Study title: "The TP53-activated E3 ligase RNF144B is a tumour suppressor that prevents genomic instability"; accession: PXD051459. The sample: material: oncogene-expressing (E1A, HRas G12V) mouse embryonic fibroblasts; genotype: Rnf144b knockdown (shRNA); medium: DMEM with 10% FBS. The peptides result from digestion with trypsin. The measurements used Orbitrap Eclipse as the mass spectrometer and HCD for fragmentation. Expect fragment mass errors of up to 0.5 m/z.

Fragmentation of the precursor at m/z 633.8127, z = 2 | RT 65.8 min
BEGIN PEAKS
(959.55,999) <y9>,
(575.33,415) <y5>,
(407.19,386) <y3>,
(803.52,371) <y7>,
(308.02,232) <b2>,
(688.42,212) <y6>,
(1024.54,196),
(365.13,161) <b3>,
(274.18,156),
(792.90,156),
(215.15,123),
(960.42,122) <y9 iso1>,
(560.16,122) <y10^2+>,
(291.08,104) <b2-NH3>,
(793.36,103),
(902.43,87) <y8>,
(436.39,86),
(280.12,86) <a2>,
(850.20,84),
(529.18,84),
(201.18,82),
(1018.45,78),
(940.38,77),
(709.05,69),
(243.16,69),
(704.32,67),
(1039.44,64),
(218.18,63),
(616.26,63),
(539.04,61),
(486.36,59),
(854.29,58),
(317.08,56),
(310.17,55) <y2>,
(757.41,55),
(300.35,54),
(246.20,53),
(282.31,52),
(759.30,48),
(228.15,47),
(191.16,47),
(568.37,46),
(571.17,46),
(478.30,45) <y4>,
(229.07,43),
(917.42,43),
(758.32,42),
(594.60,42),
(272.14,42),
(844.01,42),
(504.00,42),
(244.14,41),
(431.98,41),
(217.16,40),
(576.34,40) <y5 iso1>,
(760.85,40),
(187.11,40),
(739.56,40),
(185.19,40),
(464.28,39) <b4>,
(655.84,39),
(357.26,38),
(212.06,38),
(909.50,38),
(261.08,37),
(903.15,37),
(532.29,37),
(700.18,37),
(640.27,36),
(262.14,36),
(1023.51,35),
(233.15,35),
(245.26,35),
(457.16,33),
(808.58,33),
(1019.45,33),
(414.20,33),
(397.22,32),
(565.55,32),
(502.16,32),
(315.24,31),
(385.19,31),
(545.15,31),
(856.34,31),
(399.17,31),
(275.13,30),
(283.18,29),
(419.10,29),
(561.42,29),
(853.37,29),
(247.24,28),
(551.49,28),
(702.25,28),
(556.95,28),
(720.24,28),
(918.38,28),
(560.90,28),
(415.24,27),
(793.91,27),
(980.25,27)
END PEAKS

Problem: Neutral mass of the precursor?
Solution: 1265.611 Da, which is the difference m/z − 1.00728 multiplied by 2.

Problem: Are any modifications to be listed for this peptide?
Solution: Yes. Modification(s): carbamidomethylation on C2.

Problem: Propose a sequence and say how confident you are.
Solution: FC(+57.02)GVDLPAPYK
Confidence in the match: very strong

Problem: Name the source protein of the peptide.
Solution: tRNA pseudouridine synthase Pus10 (Pus10, Q9D3U0), residues 28 to 38.

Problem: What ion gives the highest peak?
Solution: The annotation at m/z 959.55 is y9, which stands for the last 9 residues (GVDLPAPYK), charge 1+.